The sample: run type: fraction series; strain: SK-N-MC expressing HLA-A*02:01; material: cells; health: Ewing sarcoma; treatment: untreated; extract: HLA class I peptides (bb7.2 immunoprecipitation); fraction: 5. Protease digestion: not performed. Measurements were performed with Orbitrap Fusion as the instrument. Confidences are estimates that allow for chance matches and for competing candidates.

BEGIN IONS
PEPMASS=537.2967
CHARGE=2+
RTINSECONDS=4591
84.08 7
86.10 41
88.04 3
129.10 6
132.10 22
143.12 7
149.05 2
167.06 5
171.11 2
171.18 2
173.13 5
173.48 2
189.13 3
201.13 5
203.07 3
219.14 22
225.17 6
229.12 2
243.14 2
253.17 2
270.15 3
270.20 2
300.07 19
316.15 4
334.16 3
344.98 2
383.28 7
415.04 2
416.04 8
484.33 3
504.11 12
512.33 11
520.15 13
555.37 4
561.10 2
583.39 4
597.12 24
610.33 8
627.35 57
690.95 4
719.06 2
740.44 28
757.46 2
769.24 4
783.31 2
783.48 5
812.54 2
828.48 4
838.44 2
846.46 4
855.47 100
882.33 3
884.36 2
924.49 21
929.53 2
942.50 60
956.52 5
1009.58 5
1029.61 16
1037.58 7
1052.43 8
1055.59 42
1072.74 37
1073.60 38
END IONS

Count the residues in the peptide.
The peptide has 9 residues.

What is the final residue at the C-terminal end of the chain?
Leucine or isoleucine, symbol L/I.

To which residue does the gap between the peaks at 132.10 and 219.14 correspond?
The match is serine (S): gap 87.04, residue mass 87.03.

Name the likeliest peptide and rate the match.
RILEDLDSL (secure)

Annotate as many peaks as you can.
imm(L/I) 86.10; imm(D) 88.04; y1 132.10; y2-H2O 201.13; int. DS 203.07; y2 219.14; int. DL 229.12; int. LE 243.14; b2-NH3 253.17; b2 270.20; y3-H2O 316.15; y3 334.16; b3 383.28; a4 484.33; b4 512.33; b5-NH3 610.33; b5 627.35; b6 740.44; b7-NH3 838.44; b7 855.47; b8-H2O 924.49; b8 942.50; precursor 1073.60

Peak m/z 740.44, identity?
Ion b6 is the peak at m/z 740.44: the first 6 residues (RILEDL), charge 1+.

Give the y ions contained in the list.
y1, y2 and y3.

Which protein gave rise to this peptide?
Acyl-coenzyme A thioesterase 9, mitochondrial (ACOT9, Q9Y305), residues 115 to 123.